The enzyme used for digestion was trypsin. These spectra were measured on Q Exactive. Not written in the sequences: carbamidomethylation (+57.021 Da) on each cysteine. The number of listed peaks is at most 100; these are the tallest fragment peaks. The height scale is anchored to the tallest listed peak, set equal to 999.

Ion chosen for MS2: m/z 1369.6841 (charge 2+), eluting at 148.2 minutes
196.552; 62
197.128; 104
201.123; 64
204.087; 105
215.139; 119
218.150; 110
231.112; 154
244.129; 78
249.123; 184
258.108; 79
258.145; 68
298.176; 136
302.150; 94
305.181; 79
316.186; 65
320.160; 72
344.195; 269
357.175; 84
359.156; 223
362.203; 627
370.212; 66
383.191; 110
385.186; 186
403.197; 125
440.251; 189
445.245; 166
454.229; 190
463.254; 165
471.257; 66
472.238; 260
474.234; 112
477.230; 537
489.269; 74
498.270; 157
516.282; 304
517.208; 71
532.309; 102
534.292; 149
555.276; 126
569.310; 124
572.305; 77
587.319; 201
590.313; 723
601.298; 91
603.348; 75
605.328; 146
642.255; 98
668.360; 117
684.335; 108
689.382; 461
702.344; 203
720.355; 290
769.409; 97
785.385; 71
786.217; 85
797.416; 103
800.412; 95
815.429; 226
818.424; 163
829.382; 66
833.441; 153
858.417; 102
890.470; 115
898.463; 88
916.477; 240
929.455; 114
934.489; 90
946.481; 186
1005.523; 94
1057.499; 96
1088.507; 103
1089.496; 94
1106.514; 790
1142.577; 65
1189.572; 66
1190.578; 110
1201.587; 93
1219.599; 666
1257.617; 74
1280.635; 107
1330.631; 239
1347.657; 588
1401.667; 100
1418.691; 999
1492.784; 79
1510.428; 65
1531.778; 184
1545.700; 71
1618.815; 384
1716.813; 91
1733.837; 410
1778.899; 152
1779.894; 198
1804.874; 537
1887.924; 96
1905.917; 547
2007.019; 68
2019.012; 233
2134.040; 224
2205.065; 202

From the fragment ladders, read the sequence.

The precursor's neutral mass is 2737.354 Da, given m/z 1369.6841 and charge 2+.

The y ions, taken from the C-terminus, build up from water plus a proton (19.018):
y2 218.150: +199.132 = perhaps A + K (order unknown)
y3 305.181: +87.031 = S
y5 477.230: +172.049 = perhaps D + G (order unknown)
y6 590.313: +113.083 = L/I
y7 689.382: +99.069 = V
y8 818.424: +129.042 = E
y9 946.481: +128.057 = Q
y10 1106.514: +160.033 = C(+57.02)
y11 1219.599: +113.085 = L/I
y12 1347.657: +128.058 = Q
y13 1418.691: +71.034 = A
y14 1531.778: +113.087 = L/I
y15 1618.815: +87.037 = S
y16 1733.837: +115.022 = D
y17 1804.874: +71.037 = A
y18 1905.917: +101.043 = T
y19 2019.012: +113.095 = L/I
y20 2134.040: +115.028 = D
y21 2205.065: +71.025 = A
From the last y ion to the whole peptide (MH+): 533.30 = residues left unassigned

In the b series, reading runs from the N-terminus and begins at a proton (1.007):
b2 249.123: +248.116 = perhaps F + T (order unknown)
b4 463.254: +214.131 = perhaps L/I + T (order unknown)
b5 534.292: +71.038 = A
b6 605.328: +71.036 = A
b7 720.355: +115.027 = D
b8 833.441: +113.086 = L/I
b9 934.489: +101.048 = T
b10 1005.523: +71.034 = A

These steps get as far as (248.116 Da)(214.131 Da)AADLTADSLAQLCQEVL(172.049 Da)S(199.132 Da), leaving the gaps open. Leu and Ile weigh the same, so both are written L.

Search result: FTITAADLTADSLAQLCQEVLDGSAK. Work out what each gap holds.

248.116 Da is FT, whose residues add up to 248.116.
214.131 Da is IT, whose residues add up to 214.132.
172.049 Da is DG, whose residues add up to 172.048.
199.132 Da is AK, whose residues add up to 199.132.
Total: 2737.348 Da calculated, 2737.354 Da from the precursor.

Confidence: secure
Annotated peaks: 197.13 [internal-TI-H2O], 201.12 [y2-NH3], 215.14 [internal-TI], 218.15 [y2], 231.11 [b2-H2O], 244.13 [internal-TAA], 249.12 [b2], 258.11 [internal-QE], 298.18 [internal-TIT-H2O], 305.18 [y3], 316.19 [internal-TIT], 344.20 [b3-H2O], 357.18 [internal-QEV], 359.16 [internal-TAAD], 445.25 [b4-H2O], 463.25 [b4], 477.23 [y5], 516.28 [b5-H2O], 517.21 [internal-CQEV], 534.29 [b5], 572.31 [y6-H2O], 587.32 [b6-H2O], 590.31 [y6], 605.33 [b6], 689.38 [y7], 702.34 [b7-H2O], 720.36 [b7], 800.41 [y8-H2O], 815.43 [b8-H2O], 818.42 [y8], 833.44 [b8], 858.42 [y16-H2O++], 916.48 [b9-H2O], 929.46 [y9-NH3], 934.49 [b9], 946.48 [y9], 1005.52 [b10], 1088.51 [y10-H2O], 1089.50 [y10-NH3], 1106.51 [y10], 1189.57 [b12-H2O], 1201.59 [y11-H2O], 1219.60 [y11], 1330.63 [y12-NH3], 1347.66 [y12], 1401.67 [y13-NH3], 1418.69 [y13], 1531.78 [y14], 1618.82 [y15], 1716.81 [y16-NH3], 1733.84 [y16], 1804.87 [y17], 1887.92 [y18-H2O], 1905.92 [y18], 2019.01 [y19], 2134.04 [y20], 2205.07 [y21]